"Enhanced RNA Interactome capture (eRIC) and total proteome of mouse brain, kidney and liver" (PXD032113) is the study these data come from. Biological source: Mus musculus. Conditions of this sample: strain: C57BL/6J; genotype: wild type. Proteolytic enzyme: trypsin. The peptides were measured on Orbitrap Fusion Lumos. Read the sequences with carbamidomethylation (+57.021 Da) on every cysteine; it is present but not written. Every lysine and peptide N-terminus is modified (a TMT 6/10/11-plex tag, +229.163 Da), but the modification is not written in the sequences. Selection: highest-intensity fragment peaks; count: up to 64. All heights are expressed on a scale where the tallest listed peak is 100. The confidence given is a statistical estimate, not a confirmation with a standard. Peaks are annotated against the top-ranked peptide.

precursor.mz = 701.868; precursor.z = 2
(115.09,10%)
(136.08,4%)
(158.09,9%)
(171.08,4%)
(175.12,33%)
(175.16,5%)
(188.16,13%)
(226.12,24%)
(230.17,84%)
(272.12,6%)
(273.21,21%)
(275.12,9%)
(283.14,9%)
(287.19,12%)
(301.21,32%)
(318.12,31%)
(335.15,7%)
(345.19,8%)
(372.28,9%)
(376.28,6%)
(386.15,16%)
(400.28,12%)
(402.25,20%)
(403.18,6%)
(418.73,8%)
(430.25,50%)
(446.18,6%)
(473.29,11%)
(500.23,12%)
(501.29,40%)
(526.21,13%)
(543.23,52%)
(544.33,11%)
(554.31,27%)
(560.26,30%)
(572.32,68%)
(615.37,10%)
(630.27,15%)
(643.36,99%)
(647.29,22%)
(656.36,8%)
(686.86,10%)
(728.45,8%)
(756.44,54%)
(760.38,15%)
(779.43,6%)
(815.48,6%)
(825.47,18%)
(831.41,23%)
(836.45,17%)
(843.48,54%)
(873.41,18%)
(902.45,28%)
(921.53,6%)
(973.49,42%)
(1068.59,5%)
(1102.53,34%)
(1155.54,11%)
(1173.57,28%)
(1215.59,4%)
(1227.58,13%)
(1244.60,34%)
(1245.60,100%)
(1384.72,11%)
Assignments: y1+ +R at 175.12; y2+ +C at 335.15; y4+ +PQ at 560.26; y5+ +S at 647.29; y6+ +L at 760.38; y7+ +A at 831.41; y8+ +A at 902.45; y9+ +A at 973.49; y10+ +E at 1102.53; b1+ +A at 301.21; b2+ +E at 430.25; b3+ +A at 501.29; b4+ +A at 572.32; b5+ +A at 643.36; b6+ +L at 756.44; b7+ +S at 843.48; b9+ +PQ at 1068.59; y1-NH3+ at 158.09; y2-NH3+ at 318.12; y3-NH3+ at 446.18; y4-NH3+ at 543.23; y5-NH3+ at 630.27; b4-H2O+ at 554.31; b7-H2O+ at 825.47; a1+ at 273.21; a2+ at 402.25; a3+ at 473.29; a4+ at 544.33; a5+ at 615.37; a6+ at 728.45; a7+ at 815.48; int PQ at 226.12; int EAA at 272.12; int PQC at 386.15; intact tag at 230.17
Proposed sequence: AEAAALSPQCR
Probability: 99%
Next best: none
Chemical formula: C55[13C]4H100N17[15N]O19S
Theoretical neutral mass: 1401.7237 Da
Share of listed intensity explained: 71%
Cleavages seen: 9 of 10
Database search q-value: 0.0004
Protein's organism: Mus musculus
Observed mass: 1401.721 Da
Order taken from the database: P8-Q9